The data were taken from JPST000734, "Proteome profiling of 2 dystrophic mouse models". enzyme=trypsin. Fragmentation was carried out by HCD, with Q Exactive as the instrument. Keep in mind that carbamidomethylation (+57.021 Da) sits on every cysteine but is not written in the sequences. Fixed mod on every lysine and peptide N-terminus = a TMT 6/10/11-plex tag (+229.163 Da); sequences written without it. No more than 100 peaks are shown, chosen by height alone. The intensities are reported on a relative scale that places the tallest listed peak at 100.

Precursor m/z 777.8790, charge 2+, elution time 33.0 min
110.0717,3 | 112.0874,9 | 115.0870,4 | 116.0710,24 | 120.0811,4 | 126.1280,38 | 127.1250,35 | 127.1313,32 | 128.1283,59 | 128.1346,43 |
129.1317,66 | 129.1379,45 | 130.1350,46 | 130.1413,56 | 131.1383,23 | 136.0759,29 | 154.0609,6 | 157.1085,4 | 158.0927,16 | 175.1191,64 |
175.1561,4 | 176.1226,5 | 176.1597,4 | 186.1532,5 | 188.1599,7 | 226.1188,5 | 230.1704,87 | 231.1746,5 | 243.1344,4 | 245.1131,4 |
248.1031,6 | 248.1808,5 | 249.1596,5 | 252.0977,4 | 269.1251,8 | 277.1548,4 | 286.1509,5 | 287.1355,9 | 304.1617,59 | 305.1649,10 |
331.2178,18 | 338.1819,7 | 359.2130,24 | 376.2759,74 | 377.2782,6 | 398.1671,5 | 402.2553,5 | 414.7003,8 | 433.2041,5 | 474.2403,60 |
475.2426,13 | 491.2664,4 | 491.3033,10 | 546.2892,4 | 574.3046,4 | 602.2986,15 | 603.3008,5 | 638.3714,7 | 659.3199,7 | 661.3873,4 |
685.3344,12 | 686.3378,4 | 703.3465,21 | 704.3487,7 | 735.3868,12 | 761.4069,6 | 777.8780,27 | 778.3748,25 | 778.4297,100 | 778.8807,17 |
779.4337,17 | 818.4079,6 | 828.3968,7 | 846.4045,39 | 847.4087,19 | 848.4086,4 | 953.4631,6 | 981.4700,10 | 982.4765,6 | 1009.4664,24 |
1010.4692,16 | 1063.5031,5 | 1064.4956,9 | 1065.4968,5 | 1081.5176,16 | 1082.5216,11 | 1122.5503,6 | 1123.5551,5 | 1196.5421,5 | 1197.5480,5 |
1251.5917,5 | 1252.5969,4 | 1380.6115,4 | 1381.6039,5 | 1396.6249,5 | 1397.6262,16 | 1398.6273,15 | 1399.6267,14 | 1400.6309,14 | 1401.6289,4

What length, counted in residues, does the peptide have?
Residue count: 10.

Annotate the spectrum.
| m/z | ion |
|---|---|
| 230.17 | intact tag |
| 129.13 | reporter ion |
| 175.12 | y(1) |
| 474.24 | b(2) |
| 304.16 | y(2) |
| 128.13 | reporter ion |
| 130.14 | reporter ion |
| 130.14 | reporter ion |
| 129.14 | reporter ion |
| 128.13 | reporter ion |
| 846.40 | b(5) |
| 126.13 | reporter ion |
| 127.13 | reporter ion |
| 127.13 | reporter ion |
| 136.08 | Imm-Y |
| 777.88 | parent^2+ |
| 778.37 | parent^2+ isotope |
| 1009.47 | b(6) |
| 359.21 | b(1) |
| 131.14 | reporter ion |
| 703.35 | b(4) |
| 847.41 | b(5) isotope |
| 331.22 | a(1) |
| 778.88 | parent^2+ 2nd isotope |
| 1010.47 | b(6) isotope |
| 1081.52 | y(8) |
| 158.09 | y(1)-NH3 |
| 602.30 | b(3) |
| 475.24 | b(2) isotope |
| 685.33 | b(4)-H2O |
| 1082.52 | y(8) isotope |
| 305.16 | y(2) isotope |
| 981.47 | a(6) |
| 112.09 | Imm-R-NH3 |
| 287.14 | y(2)-NH3 |
| 1064.50 | y(8)-NH3 |
| 704.35 | b(4) isotope |
| 828.40 | b(5)-H2O |
| 982.48 | a(6) isotope |
| 1122.55 | b(7) |
| 953.46 | y(7) |
| 818.41 | a(5) |
| 1197.55 | y(9) isotope |
| 176.12 | y(1) isotope |
| 231.17 | intact tag isotope |
| 286.15 | y(2)-H2O |
| 249.16 | int YL-CO |
| 1251.59 | b(8) |
| 603.30 | b(3) isotope |
| 1123.56 | b(7) isotope |
| 1196.54 | y(9) |
| 1065.50 | y(8)-NH3 isotope |
| 1063.50 | y(8)-H2O |
| 433.20 | y(3) |
| 157.11 | y(1)-H2O |
| 243.13 | int LE |
| 574.30 | a(3) |
| 1252.60 | b(8) isotope |
| 245.11 | int TE(me) |
| 848.41 | b(5) 2nd isotope |
| 686.34 | b(4)-H2O isotope |
| 277.15 | int YL |
| 546.29 | y(4) |

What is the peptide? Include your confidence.
EDQTE(me)YLEER
Certainty: 90%

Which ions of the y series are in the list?
y1, y2, y3, y4, y7, y8 and y9.

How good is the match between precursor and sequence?
Computed m/z 777.8779, giving +1.4 ppm error.

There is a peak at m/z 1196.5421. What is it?
The annotation at m/z 1196.5421 is y(9), which stands for the last 9 residues (DQTEYLEER), charge 1+.